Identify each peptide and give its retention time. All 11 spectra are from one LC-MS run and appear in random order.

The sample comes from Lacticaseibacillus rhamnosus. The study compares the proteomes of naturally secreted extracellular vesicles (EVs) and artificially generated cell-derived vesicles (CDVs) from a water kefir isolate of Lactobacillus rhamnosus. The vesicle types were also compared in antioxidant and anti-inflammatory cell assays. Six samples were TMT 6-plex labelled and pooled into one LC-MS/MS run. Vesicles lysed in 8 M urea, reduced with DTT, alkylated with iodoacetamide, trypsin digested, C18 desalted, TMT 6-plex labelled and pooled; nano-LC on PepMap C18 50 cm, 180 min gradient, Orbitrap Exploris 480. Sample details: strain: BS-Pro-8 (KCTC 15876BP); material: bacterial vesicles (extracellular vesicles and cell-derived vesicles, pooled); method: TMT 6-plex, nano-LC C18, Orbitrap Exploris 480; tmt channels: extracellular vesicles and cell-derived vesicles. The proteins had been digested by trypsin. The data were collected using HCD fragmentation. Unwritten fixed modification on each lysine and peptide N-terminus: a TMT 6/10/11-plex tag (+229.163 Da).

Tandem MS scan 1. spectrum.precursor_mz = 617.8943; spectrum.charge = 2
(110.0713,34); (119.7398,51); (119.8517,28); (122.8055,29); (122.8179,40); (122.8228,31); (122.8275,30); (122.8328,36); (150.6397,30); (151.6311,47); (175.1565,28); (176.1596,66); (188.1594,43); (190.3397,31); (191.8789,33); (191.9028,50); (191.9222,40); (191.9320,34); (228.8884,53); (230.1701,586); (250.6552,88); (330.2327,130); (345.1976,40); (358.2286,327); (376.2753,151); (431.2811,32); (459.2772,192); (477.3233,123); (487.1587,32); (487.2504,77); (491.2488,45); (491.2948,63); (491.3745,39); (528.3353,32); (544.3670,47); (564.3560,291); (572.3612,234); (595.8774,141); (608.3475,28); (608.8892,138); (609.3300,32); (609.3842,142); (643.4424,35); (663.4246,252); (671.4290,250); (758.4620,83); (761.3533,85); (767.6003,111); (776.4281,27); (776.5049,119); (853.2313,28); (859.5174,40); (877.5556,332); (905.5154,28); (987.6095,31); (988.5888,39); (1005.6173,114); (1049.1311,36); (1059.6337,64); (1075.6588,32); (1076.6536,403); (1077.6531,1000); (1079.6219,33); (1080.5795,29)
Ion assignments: 376.28: y1; 477.32: y2; 564.36: y3; 663.42: y4; 776.50: y5; 877.56: y6; 358.23: b1; 459.28: b2; 572.36: b3; 671.43: b4; 758.46: b5; 859.52: b6; 330.23: a1; 431.28: a2; 544.37: a3; 608.89: prec-H2O^2; 609.38: prec-NH3^2; 230.17: whole tag
First choice: QTLVSTK, probability 99%
Elution time: 56.4 minutes

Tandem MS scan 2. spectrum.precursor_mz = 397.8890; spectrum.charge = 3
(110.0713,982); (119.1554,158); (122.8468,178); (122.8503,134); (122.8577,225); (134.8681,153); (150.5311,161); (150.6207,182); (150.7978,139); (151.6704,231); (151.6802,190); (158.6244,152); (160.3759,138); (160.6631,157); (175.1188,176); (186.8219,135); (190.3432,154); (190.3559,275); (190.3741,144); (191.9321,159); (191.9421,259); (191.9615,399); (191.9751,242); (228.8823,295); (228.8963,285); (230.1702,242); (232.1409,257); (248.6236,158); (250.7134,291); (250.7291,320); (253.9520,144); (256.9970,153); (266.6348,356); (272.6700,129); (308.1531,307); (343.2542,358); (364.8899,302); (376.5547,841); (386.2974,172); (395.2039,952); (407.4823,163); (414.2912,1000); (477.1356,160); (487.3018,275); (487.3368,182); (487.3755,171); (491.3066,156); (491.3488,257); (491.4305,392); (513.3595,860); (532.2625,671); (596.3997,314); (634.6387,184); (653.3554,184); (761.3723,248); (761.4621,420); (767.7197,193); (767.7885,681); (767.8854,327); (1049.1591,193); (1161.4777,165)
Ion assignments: 175.12: y1; 232.14: y2; 395.20: y3; 532.26: y4; 266.63: y4^2; 343.25: b1; 414.29: b2; 513.36: b3; 596.40: b4-CH4SO; 386.30: a2; 376.55: prec-CH4SO^3; 110.07: H immonium; 230.17: whole tag
First choice: IAVM[+15.9949]HYGR, probability 99%
Elution time: 37.1 minutes

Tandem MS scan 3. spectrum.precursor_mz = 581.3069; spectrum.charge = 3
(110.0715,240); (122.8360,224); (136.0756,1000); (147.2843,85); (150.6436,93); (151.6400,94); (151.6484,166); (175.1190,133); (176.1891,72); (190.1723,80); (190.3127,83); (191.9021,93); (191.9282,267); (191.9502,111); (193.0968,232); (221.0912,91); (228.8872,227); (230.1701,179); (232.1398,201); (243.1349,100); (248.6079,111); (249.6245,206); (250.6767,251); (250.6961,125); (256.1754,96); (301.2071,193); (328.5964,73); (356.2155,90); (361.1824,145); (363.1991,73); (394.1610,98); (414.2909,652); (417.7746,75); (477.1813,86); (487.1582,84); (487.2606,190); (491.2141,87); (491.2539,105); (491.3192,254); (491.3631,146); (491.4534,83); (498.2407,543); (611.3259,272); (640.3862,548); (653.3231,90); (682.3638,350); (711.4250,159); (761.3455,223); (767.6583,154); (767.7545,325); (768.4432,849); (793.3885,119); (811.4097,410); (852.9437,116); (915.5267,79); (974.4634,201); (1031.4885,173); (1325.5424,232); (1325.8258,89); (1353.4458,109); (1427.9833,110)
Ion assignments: 175.12: y1; 232.14: y2; 361.18: y3; 498.24: y4; 249.62: y4^2; 611.33: y5; 682.36: y6; 811.41: y7; 974.46: y8; 1031.49: y9; 301.21: b1; 414.29: b2; 640.39: b4; 711.43: b5; 768.44: b6; 793.39: y7-H2O; 193.10: internal GY-CO; 221.09: internal GY; 110.07: H immonium; 136.08: Y immonium; 230.17: whole tag
First choice: ALPEAGYEALHEGR, probability 99%
Elution time: 78.5 minutes

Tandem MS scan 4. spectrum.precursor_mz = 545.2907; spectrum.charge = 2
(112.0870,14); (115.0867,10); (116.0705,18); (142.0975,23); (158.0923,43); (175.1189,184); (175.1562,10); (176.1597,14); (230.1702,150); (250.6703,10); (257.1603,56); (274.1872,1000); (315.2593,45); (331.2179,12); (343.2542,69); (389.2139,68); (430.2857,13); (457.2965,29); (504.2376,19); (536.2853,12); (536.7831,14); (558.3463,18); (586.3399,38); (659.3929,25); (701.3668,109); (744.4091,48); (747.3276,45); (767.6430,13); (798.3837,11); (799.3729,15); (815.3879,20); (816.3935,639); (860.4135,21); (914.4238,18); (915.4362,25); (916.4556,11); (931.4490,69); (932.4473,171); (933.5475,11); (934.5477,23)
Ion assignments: 175.12: y1; 274.19: y2; 389.21: y3; 504.24: y4; 747.33: y6; 343.25: b1; 457.30: b2; 586.34: b3; 701.37: b4; 816.39: b5; 158.09: y1-NH3; 257.16: y2-NH3; 798.38: b5-H2O; 799.37: b5-NH3; 315.26: a1; 558.35: a3; 536.29: prec-H2O^2; 112.09: R-NH3 immonium; 230.17: whole tag; 536.78: prec-H2O^2 iso1
First choice: INEDDVR, probability 98%
Elution time: 41.8 minutes

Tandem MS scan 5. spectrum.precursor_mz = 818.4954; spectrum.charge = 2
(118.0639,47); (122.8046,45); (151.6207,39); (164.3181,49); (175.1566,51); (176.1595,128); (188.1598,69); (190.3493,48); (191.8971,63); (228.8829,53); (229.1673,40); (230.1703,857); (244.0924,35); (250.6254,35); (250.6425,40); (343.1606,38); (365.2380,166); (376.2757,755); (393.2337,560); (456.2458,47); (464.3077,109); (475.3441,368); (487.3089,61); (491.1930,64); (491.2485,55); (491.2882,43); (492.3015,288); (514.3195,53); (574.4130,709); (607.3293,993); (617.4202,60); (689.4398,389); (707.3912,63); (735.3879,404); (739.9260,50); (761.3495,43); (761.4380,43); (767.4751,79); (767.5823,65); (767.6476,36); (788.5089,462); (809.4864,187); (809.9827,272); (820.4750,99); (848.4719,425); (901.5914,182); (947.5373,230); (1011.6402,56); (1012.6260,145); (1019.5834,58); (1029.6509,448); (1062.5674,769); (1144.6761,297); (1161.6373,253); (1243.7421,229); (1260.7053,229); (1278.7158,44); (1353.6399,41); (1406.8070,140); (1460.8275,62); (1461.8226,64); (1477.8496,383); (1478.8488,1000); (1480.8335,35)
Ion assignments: 376.28: y1; 475.34: y2; 574.41: y3; 689.44: y4; 788.51: y5; 901.59: y6; 1029.65: y7; 1144.68: y8; 1243.74: y9; 393.23: b1; 492.30: b2; 607.33: b3; 735.39: b4; 848.47: b5; 947.54: b6; 1062.57: b7; 1161.64: b8; 1260.71: b9; 1011.64: y7-H2O; 1012.63: y7-NH3; 365.24: a1; 464.31: a2; 707.39: a4; 820.48: a5; 809.49: prec-H2O^2; 809.98: prec-NH3^2; 244.09: internal DQ; 343.16: internal VDQ; 456.25: internal VDQI; 230.17: whole tag
First choice: YVDQIVDVVK, probability 99%
Elution time: 126.3 minutes

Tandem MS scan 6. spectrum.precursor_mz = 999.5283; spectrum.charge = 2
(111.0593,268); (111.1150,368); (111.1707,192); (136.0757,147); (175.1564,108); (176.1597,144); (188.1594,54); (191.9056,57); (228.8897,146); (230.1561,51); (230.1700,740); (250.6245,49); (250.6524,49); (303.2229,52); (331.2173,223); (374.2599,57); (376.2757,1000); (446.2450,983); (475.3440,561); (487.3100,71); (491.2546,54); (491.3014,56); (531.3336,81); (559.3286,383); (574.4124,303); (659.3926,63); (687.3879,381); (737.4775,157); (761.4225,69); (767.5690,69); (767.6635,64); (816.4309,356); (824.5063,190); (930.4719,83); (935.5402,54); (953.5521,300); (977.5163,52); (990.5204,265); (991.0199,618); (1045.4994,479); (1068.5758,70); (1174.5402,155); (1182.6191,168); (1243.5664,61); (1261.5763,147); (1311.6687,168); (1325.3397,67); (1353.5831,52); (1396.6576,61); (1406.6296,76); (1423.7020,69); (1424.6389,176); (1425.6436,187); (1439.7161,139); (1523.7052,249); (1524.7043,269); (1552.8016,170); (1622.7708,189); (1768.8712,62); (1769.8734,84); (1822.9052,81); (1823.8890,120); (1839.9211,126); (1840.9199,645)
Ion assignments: 376.28: y1; 475.34: y2; 574.41: y3; 737.48: y4; 824.51: y5; 953.55: y6; 1068.58: y7; 1182.62: y8; 1311.67: y9; 1439.72: y10; 1552.80: y11; 331.22: b1; 446.25: b2; 559.33: b3; 687.39: b4; 816.43: b5; 930.47: b6; 1045.50: b7; 1174.54: b8; 1261.58: b9; 1424.64: b10; 1523.71: b11; 1622.77: b12; 935.54: y6-H2O; 1243.57: b9-H2O; 1406.63: b10-H2O; 303.22: a1; 531.33: a3; 659.39: a4; 990.52: prec-H2O^2; 991.02: prec-NH3^2; 136.08: Y immonium; 230.17: whole tag; 1425.64: b10 iso1; 1524.70: b11 iso1
First choice: TDIQENDESYVVK, probability 99%
Elution time: 83.7 minutes

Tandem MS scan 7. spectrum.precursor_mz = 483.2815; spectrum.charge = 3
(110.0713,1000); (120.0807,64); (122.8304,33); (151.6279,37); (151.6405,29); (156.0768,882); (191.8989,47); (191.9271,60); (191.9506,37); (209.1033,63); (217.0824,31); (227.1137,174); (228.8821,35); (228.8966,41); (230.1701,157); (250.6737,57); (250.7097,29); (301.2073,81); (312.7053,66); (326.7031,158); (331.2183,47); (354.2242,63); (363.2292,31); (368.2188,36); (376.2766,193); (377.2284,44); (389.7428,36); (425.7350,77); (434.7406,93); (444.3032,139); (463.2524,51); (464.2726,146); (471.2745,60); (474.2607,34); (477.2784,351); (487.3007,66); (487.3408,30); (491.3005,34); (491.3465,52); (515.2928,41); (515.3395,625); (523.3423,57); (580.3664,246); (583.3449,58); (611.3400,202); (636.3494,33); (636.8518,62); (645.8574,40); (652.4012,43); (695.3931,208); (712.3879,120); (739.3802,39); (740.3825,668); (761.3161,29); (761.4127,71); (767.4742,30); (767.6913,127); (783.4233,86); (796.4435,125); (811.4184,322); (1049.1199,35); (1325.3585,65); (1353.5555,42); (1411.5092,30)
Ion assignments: 376.28: y1; 523.34: y2; 580.37: y3; 695.39: y4; 796.44: y5; 331.22: b1; 444.30: b2; 515.34: b3; 652.40: b4; 326.70: b4^2; 377.23: b5^2; 434.74: b6^2; 463.25: b7^2; 368.22: b5-H2O^2; 425.74: b6-H2O^2; 487.34: a3; 477.28: prec-H2O^3; 209.10: internal AH; 217.08: internal TD; 110.07: H immonium; 120.08: F immonium; 230.17: whole tag
First choice: TLAHTDGFK, probability 99%
Elution time: 57.0 minutes

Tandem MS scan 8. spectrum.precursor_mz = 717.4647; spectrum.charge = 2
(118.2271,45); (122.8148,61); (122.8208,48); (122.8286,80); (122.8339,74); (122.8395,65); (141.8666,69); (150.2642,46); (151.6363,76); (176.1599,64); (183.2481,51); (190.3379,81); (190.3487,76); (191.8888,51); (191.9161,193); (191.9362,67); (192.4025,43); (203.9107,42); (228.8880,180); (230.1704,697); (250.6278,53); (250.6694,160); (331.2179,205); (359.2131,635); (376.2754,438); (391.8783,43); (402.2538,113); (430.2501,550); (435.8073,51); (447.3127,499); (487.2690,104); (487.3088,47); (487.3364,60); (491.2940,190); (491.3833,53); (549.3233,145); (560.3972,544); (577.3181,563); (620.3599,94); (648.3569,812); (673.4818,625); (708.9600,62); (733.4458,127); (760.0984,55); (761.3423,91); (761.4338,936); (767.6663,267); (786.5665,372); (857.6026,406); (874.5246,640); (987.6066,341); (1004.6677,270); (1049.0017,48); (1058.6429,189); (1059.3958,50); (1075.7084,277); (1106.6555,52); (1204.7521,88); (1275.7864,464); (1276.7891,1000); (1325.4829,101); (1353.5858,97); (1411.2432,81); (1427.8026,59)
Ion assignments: 376.28: y1; 447.31: y2; 560.40: y3; 673.48: y4; 786.57: y5; 857.60: y6; 1004.67: y7; 1075.71: y8; 359.21: b1; 430.25: b2; 577.32: b3; 648.36: b4; 761.43: b5; 874.52: b6; 987.61: b7; 1058.64: b8; 331.22: a1; 402.25: a2; 549.32: a3; 620.36: a4; 733.45: a5; 230.17: whole tag
First choice: EAFAIILAK, probability 99%
Elution time: 139.4 minutes

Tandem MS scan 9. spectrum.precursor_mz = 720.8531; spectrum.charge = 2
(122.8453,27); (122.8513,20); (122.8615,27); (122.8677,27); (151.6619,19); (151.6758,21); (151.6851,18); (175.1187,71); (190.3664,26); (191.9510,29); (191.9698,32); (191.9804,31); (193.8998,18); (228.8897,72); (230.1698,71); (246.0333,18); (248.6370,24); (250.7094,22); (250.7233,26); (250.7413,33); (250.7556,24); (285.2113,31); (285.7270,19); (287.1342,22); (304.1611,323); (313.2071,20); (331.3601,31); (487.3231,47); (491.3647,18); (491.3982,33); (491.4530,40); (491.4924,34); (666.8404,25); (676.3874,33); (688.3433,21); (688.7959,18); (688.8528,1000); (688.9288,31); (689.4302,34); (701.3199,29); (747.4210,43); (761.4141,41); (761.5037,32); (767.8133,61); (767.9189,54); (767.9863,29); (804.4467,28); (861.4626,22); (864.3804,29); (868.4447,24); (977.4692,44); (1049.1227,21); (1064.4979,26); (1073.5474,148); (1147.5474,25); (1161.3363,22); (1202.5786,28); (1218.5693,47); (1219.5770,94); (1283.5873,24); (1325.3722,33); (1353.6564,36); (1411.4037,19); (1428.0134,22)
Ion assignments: 175.12: y1; 304.16: y2; 287.13: y5^2; 701.32: y7; 864.38: y8; 977.47: y9; 1064.50: y10; 868.44: b6; 676.39: b4-CH4SO; 747.42: b5-CH4SO; 804.45: b6-CH4SO; 861.46: b7-CH4SO; 1073.55: b9-CH4SO; 688.85: prec-CH4SO^2; 230.17: whole tag
First choice: M[+15.9949]SLYAGGPDER, probability 99%
Elution time: 51.4 minutes

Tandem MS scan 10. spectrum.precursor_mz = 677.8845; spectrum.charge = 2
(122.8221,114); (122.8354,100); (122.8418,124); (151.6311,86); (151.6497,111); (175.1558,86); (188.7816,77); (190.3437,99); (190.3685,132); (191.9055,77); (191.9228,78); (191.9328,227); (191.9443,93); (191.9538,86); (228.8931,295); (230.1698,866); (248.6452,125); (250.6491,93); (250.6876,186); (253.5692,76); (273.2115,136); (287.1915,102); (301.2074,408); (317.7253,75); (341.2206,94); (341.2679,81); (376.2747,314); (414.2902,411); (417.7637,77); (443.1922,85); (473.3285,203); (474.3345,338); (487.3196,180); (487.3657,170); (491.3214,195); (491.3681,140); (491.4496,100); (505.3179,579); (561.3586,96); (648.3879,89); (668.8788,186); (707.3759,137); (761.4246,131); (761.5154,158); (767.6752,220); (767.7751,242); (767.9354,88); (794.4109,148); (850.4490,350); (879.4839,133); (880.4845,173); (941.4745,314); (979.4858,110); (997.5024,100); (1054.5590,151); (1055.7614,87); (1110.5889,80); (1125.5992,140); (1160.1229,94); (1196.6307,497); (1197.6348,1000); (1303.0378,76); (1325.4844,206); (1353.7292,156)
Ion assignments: 376.27: y1; 505.32: y2; 707.38: y4; 794.41: y5; 941.47: y6; 1054.56: y7; 301.21: b1; 414.29: b2; 561.36: b3; 648.39: b4; 850.45: b6; 979.49: b7; 273.21: a1; 668.88: prec-H2O^2; 230.17: whole tag
First choice: ALFSSDEK, probability 99%
Elution time: 82.6 minutes

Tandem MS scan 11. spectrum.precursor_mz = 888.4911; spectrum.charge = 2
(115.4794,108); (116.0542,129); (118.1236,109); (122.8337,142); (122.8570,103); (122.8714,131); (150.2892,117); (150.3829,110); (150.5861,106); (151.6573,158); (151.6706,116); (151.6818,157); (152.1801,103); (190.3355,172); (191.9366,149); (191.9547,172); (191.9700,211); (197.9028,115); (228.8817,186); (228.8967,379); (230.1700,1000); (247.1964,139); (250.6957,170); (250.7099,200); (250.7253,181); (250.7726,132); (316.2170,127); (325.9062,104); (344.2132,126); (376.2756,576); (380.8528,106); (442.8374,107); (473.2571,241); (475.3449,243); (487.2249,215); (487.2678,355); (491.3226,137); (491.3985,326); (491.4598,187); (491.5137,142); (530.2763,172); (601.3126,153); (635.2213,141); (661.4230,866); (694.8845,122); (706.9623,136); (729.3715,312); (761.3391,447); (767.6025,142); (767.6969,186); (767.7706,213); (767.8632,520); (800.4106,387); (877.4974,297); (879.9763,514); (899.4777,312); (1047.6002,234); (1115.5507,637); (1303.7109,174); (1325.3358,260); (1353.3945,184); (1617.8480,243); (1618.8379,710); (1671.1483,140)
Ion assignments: 376.28: y1; 475.34: y2; 661.42: y3; 877.50: y5; 1047.60: y7; 1303.71: y10; 344.21: b1; 473.26: b2; 530.28: b3; 601.31: b4; 729.37: b5; 800.41: b6; 899.48: b7; 1115.55: b9; 316.22: a1; 879.98: prec-NH3^2; 230.17: whole tag
First choice: NEGAQAVTDWVK, probability 99%
Elution time: 102.2 minutes